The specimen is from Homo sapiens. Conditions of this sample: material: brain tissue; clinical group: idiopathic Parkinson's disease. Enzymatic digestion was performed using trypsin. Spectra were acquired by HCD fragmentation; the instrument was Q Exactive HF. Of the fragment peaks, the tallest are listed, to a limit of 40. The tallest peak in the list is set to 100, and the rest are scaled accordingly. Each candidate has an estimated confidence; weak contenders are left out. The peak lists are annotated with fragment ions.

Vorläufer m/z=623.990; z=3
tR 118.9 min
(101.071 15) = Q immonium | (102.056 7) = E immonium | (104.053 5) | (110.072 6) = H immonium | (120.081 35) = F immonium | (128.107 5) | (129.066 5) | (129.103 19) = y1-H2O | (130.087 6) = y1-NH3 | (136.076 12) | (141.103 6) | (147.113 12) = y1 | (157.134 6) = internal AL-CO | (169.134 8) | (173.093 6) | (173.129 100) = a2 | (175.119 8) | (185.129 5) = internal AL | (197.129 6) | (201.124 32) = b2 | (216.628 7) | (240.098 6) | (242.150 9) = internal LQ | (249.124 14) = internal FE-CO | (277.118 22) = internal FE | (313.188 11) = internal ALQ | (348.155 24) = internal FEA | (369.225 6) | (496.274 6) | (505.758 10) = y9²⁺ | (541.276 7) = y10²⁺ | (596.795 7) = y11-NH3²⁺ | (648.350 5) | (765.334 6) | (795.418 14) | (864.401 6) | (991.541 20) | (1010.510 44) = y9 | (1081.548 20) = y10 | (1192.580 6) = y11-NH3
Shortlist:
- TVFEALQAPACHENLVK 90%
Protein: AP-2 complex subunit alpha-2 (AP2A2, O94973) | Residues: 481-497